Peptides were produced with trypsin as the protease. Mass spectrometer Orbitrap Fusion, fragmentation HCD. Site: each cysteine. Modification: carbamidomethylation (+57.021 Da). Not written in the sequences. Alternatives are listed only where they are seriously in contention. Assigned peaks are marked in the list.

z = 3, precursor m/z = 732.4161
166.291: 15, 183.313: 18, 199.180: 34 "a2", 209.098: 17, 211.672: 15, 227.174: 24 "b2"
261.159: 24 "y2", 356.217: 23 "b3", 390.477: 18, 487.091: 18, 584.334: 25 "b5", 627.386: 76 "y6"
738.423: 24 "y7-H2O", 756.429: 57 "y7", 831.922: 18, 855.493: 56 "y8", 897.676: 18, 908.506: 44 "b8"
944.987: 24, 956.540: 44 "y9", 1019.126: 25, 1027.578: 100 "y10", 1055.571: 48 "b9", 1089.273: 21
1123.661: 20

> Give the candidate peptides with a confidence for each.
ILEIDPINFIATVEPGVINK
Posterior probability: 99%

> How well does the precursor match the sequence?
Since the calculated m/z is 732.4156, the error works out to +0.7 ppm.